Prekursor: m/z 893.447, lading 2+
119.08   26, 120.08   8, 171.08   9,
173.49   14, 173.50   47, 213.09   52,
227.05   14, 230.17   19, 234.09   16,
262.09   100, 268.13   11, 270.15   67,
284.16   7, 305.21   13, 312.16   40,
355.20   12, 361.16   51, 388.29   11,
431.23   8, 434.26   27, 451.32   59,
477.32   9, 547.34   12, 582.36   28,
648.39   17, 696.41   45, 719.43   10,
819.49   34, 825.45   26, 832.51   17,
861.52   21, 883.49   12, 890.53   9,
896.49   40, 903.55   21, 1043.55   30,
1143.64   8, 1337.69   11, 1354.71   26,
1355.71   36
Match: TC[Carbamidomethyl]VAPDVFAENMK[TMTpro]
Reliability: firm
Modifications: carbamidomethylation on C2 and a TMTpro tag on K13
Molecular formula: C71[13C]7H125N17[15N]2O24S2
Explained intensity: 56%
Protein: Hydroxymethylglutaryl-CoA synthase, cytoplasmic (Hmgcs1, Q8JZK9)
Location: 416-428
Annotated peaks: 120.08: F immonium, 213.09: internal PD, 234.09: a2+, 262.09: b2+, 305.21: cleaved tag, 312.16: internal PDV, 361.16: b3+, 451.32: y1+, 582.36: y2+, 696.41: y3+, 825.45: y4+, 896.49: y5+, 1043.55: y6+, 1354.71: y9+, 1355.71: y9+ iso1

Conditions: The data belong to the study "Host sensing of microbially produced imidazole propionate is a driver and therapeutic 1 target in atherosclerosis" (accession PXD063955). The origin of the sample is Mus musculus. The digesting enzyme was trypsin. Acquisition: HCD on Orbitrap Fusion.